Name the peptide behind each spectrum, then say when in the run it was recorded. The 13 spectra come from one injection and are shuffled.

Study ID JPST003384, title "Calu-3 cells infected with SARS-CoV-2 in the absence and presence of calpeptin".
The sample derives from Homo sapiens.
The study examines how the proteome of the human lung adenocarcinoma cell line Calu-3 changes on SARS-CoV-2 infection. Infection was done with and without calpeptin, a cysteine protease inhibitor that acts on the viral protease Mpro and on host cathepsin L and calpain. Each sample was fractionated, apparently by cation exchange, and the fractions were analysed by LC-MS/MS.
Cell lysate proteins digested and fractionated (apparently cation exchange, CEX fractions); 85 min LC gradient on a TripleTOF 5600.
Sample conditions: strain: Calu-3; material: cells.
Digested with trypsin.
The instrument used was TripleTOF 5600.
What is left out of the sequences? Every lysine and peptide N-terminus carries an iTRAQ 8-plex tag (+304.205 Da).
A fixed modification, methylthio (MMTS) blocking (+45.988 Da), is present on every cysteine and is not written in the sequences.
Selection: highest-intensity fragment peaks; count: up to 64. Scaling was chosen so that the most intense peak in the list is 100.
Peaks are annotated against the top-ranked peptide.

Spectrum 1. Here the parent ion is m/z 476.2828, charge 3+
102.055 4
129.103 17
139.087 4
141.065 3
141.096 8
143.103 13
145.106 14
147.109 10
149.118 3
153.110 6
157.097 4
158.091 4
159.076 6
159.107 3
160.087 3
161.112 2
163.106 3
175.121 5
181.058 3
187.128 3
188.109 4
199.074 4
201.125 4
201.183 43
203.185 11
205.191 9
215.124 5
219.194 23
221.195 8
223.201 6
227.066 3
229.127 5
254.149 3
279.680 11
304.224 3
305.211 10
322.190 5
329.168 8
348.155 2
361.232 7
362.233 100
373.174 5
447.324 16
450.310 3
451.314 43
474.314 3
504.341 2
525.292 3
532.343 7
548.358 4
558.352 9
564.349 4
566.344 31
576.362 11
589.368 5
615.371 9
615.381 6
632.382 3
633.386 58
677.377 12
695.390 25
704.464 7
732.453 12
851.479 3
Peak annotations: 102.055 -> imm. E, 129.103 -> GV-CO internal, 141.065 -> TG-H2O internal, 157.097 -> GV internal, 159.076 -> TG internal, 305.211 -> intact tag, 362.233 -> b1, 447.324 -> a2, 451.314 -> y1, 558.352 -> b3-H2O, 566.344 -> y2, 576.362 -> b3, 615.381 -> b4-H2O, 633.386 -> b4, 677.377 -> y3-H2O, 695.390 -> y3, 704.464 -> a5, 732.453 -> b5, 851.479 -> y5
Sequences that fit:
  GITGVEDK, 0.99
RT: 31.8 min

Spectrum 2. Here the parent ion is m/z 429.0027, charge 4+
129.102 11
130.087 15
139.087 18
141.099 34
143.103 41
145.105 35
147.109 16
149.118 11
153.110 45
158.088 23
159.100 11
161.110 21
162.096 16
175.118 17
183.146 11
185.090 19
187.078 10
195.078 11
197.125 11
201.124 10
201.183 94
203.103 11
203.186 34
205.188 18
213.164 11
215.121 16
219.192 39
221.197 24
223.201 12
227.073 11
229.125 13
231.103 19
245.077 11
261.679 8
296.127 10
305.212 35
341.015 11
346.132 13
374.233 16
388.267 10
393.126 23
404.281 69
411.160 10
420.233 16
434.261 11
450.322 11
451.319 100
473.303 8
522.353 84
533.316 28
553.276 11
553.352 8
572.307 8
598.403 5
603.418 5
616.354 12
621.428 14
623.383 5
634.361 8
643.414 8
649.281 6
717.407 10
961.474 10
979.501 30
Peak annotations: 261.679 -> y2 2+, 305.212 -> intact tag, 404.281 -> b1, 451.319 -> y1, 522.353 -> y2, 533.316 -> b2, 616.354 -> b3-H2O, 621.428 -> y3, 634.361 -> b3, 717.407 -> b4-H2O, 961.474 -> b6-H2O, 979.501 -> b6
Sequences that fit:
  VETTEDLVAK, 0.99
RT: 39.2 min

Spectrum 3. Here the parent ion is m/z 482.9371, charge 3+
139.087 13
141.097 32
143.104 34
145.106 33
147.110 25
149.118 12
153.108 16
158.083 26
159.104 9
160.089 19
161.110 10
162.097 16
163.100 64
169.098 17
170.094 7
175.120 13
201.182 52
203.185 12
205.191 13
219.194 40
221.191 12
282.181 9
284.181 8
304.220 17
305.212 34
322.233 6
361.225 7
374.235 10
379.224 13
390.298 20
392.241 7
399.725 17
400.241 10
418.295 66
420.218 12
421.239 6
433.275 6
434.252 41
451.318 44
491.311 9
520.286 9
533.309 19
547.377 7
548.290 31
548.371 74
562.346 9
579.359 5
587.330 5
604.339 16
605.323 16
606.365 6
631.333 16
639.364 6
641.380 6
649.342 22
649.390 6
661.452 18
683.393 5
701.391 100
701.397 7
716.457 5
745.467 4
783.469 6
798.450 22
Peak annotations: 175.120 -> y1, 305.212 -> intact tag, 399.725 -> y8 2+, 420.218 -> y4, 434.252 -> b1, 533.309 -> y5, 548.290 -> b2, 604.339 -> y6, 631.333 -> b3-H2O, 649.342 -> b3, 683.393 -> y7-H2O, 701.397 -> y7, 798.450 -> y8
Sequences that fit:
  ENTPPALSGTR, 0.90
RT: 28.9 min

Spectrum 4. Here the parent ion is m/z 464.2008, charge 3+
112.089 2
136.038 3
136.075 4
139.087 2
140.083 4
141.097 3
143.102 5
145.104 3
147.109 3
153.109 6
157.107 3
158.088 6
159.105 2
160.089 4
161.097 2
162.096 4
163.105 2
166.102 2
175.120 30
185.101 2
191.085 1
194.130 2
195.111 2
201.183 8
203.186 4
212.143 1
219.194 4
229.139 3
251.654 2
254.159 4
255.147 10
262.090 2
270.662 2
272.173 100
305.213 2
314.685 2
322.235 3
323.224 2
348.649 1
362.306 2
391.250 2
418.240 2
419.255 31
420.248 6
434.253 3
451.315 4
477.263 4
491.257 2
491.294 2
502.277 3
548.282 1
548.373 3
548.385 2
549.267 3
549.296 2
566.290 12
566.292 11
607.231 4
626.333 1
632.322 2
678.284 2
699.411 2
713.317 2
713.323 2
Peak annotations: 157.107 -> y1-H2O, 175.120 -> y1, 185.101 -> y3-H2O 2+, 254.159 -> y2-H2O, 255.147 -> y2-NH3, 272.173 -> y2, 305.213 -> intact tag, 419.255 -> b1, 548.282 -> b2-H2O, 549.267 -> b2-NH3, 566.292 -> b2, 607.231 -> y5, 713.323 -> b3
Sequences that fit:
  NM[Oxidation]M[Oxidation]AACDPR, 0.99
RT: 26.9 min

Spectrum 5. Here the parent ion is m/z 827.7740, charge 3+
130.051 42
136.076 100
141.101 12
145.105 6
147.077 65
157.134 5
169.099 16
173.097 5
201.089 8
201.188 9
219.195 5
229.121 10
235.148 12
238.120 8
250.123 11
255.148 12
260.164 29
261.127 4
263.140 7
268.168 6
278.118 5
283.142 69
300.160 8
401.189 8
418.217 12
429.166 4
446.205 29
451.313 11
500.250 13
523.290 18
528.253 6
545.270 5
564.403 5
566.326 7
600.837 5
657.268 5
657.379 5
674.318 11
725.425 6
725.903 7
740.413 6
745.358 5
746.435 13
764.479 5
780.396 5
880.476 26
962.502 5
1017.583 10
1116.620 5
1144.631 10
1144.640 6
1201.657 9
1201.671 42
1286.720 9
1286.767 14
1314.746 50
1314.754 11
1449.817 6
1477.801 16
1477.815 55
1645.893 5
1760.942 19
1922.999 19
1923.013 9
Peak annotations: 130.051 -> y1-NH3, 136.076 -> imm. Y, 141.101 -> PA-CO internal, 147.077 -> y1, 169.099 -> PA internal, 201.089 -> EA internal, 229.121 -> LD internal, 260.164 -> y2, 263.140 -> YV internal, 283.142 -> PAN internal, 446.205 -> YPAN internal, 523.290 -> b7 2+, 545.270 -> PANYV internal, 674.318 -> PANYVE internal, 746.435 -> b4, 880.476 -> b14 2+, 1144.640 -> b8, 1201.657 -> b9, 1314.746 -> b10, 1449.817 -> a11, 1477.801 -> b11, 1645.893 -> b13, 1922.999 -> b15
Sequences that fit:
  GRLDNGQVGLYPANYVEAIQ, 0.99
RT: 50.3 min

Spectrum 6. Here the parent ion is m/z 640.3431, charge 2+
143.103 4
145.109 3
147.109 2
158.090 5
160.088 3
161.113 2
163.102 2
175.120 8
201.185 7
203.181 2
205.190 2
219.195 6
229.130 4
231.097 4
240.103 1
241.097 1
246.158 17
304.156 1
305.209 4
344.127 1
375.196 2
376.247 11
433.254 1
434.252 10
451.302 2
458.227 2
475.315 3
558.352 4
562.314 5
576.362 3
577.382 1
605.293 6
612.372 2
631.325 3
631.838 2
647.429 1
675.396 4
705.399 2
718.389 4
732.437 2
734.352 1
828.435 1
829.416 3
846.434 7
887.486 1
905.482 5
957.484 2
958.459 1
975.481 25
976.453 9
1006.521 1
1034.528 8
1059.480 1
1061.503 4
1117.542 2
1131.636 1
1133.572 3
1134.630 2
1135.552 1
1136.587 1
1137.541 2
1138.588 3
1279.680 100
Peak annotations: 158.090 -> y1-NH3, 175.120 -> y1, 229.130 -> y2-NH3, 246.158 -> y2, 375.196 -> y3, 434.252 -> b1, 562.314 -> b2, 605.293 -> y5, 631.838 -> precursor-NH3 2+, 675.396 -> b3, 828.435 -> y7-H2O, 829.416 -> y7-NH3, 846.434 -> y7, 887.486 -> b5-H2O, 905.482 -> b5, 1034.528 -> b6, 1279.680 -> precursor
Sequences that fit:
  EQLTEEAR, 0.99
RT: 28.6 min

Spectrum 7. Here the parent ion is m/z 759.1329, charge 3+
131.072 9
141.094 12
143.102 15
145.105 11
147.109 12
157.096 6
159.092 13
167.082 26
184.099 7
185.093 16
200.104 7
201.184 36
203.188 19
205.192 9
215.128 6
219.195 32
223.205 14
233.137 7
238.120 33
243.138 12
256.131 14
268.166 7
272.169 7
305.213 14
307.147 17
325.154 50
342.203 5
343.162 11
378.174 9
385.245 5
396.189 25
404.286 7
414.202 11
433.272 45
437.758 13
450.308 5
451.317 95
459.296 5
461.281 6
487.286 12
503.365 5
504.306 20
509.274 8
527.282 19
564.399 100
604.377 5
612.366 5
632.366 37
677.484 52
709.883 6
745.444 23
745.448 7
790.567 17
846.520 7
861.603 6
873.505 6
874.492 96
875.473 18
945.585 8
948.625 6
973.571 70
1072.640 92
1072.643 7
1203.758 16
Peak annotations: 157.096 -> PS-CO internal, 167.082 -> PS-H2O internal, 185.093 -> PS internal, 200.104 -> AQ internal, 305.213 -> intact tag, 342.203 -> IEV internal, 343.162 -> PSAS internal, 385.245 -> SALI internal, 433.272 -> b1, 451.317 -> y1, 487.286 -> b2-NH3, 504.306 -> b2, 527.282 -> PSASAL internal, 564.399 -> y2, 604.377 -> a3, 632.366 -> b3, 677.484 -> y3, 745.448 -> b4, 790.567 -> y4, 861.603 -> y5, 874.492 -> b5, 948.625 -> y6, 973.571 -> b6, 1072.640 -> b7, 1203.758 -> y9
Sequences that fit:
  QAQIEVVPSASALIIK, 0.99
RT: 51.0 min

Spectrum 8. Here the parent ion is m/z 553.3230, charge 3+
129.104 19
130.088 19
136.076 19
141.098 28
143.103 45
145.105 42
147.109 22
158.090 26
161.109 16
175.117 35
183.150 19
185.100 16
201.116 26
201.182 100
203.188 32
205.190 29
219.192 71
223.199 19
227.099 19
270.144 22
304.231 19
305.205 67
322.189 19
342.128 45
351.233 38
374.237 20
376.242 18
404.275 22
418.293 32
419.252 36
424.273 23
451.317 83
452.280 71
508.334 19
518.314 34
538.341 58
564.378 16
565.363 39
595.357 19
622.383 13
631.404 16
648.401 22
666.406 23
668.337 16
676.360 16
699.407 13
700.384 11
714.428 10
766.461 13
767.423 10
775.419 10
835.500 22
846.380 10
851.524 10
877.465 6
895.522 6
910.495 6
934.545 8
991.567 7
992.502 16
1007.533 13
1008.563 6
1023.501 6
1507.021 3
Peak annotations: 342.128 -> PED internal, 451.317 -> y1, 452.280 -> b1, 565.363 -> b2, 648.401 -> b3-H2O, 666.406 -> b3, 766.461 -> y4, 1007.533 -> b6
Sequences that fit:
  FITPEDLSK, 0.99
RT: 45.3 min

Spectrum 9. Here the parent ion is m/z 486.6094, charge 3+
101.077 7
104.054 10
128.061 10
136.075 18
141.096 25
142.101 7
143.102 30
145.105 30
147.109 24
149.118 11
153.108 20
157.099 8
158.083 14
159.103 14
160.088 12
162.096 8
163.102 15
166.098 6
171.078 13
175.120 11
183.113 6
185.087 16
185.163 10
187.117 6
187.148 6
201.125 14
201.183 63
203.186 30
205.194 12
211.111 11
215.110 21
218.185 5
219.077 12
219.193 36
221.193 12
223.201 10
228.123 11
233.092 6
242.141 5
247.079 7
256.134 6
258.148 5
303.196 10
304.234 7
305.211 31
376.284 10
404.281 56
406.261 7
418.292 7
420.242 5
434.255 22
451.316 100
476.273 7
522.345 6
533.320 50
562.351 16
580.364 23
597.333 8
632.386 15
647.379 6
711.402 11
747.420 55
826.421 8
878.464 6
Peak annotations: 104.054 -> imm. M, 305.211 -> intact tag, 376.284 -> a1, 404.281 -> b1, 451.316 -> y1, 533.320 -> b2, 562.351 -> y2-H2O, 580.364 -> y2, 632.386 -> b3, 711.402 -> y3, 747.420 -> b4, 826.421 -> y4, 878.464 -> b5
Sequences that fit:
  VEVDMEK, 0.99
RT: 35.4 min

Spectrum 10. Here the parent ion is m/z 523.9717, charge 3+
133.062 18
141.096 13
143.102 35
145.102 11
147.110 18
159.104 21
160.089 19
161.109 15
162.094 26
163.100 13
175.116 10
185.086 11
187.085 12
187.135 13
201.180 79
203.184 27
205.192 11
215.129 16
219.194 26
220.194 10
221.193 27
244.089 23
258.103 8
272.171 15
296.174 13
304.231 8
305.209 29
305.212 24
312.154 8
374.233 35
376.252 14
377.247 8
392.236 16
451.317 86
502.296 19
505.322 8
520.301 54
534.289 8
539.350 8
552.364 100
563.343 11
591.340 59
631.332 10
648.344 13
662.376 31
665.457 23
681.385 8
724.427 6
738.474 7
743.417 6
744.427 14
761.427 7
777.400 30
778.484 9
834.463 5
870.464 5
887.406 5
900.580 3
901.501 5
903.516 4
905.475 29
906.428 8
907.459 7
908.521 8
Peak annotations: 305.212 -> intact tag, 451.317 -> y1, 502.296 -> b2-H2O, 520.301 -> b2, 552.364 -> y2, 563.343 -> a3, 591.340 -> b3, 662.376 -> b4, 665.457 -> y3, 777.400 -> b5, 908.521 -> y5
Sequences that fit:
  SQAADQITK, 0.99
RT: 29.4 min

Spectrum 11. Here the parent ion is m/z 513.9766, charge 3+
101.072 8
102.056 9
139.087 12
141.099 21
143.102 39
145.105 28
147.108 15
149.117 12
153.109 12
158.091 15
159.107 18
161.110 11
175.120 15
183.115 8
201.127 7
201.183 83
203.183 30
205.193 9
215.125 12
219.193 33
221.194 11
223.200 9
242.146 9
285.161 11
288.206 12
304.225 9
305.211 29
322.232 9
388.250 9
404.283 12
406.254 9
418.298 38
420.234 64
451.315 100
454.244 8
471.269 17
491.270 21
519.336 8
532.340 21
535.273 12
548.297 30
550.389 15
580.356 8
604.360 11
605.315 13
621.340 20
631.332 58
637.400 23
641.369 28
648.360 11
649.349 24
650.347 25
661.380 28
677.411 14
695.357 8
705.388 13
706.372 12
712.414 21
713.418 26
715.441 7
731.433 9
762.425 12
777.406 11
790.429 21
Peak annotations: 102.056 -> imm. E, 305.211 -> intact tag, 418.298 -> b1, 451.315 -> y1, 532.340 -> b2, 550.389 -> y2, 661.380 -> b3, 790.429 -> b4
Sequences that fit:
  INEEISVK, 0.99
RT: 37.7 min

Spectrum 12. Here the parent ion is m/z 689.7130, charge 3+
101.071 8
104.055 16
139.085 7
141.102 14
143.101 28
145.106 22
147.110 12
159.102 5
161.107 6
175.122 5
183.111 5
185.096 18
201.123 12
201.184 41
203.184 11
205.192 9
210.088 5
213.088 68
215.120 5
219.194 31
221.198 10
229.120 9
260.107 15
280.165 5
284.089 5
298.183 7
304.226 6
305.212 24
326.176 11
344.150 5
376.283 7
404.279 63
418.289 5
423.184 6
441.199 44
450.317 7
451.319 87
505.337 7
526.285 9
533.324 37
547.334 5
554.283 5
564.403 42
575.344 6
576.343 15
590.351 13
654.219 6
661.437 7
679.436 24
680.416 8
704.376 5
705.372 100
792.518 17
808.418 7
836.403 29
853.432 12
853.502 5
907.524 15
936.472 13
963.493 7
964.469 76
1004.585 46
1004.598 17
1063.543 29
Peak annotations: 101.071 -> imm. Q, 104.055 -> imm. M, 201.123 -> DL-CO internal, 213.088 -> PD internal, 229.120 -> DL internal, 260.107 -> MQ internal, 305.212 -> intact tag, 376.283 -> a1, 404.279 -> b1, 441.199 -> PDLD internal, 451.319 -> y1, 505.337 -> a2, 533.324 -> b2, 554.283 -> PDLDI internal, 564.403 -> y2, 590.351 -> b3, 679.436 -> y3, 705.372 -> b4, 792.518 -> y4, 808.418 -> a5, 836.403 -> b5, 907.524 -> y5, 936.472 -> a6, 964.469 -> b6, 1004.598 -> y6, 1063.543 -> b7
Sequences that fit:
  VEGDMQVPDLDIK, 0.99
RT: 48.5 min

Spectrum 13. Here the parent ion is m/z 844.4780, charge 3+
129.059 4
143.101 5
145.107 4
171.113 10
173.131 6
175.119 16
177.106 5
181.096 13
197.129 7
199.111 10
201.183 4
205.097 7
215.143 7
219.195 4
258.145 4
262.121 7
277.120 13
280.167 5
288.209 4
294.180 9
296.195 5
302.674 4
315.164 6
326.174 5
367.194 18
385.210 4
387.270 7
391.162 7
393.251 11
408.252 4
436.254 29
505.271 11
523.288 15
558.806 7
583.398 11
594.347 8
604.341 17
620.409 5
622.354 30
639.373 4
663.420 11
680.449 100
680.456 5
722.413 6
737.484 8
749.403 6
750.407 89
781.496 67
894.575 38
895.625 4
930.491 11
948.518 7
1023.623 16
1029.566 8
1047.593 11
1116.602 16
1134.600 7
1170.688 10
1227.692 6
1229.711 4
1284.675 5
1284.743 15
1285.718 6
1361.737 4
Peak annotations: 171.113 -> LG internal, 175.119 -> y1, 197.129 -> PV internal, 205.097 -> GF internal, 258.145 -> SLG internal, 262.121 -> GGF internal, 277.120 -> FE internal, 294.180 -> PPV internal, 296.195 -> PVV internal, 385.210 -> PTVS internal, 387.270 -> y3, 391.162 -> GGFE internal, 393.251 -> PPVV internal, 408.252 -> a1, 436.254 -> b1, 505.271 -> b2-H2O, 523.288 -> b2, 583.398 -> y5, 594.347 -> a3, 604.341 -> b3-H2O, 622.354 -> b3, 663.420 -> y6-NH3, 680.449 -> y6, 750.407 -> b4, 781.496 -> y7, 894.575 -> y8, 930.491 -> b6-H2O, 948.518 -> b6, 1023.623 -> y9, 1029.566 -> b7-H2O, 1047.593 -> b7, 1116.602 -> b8-H2O, 1134.600 -> b8, 1170.688 -> y10, 1227.692 -> y11, 1229.711 -> b9-H2O, 1284.743 -> y12, 1361.737 -> b11
Sequences that fit:
  MSVQPTVSLGGFEITPPVVLR, 0.99
RT: 61.5 min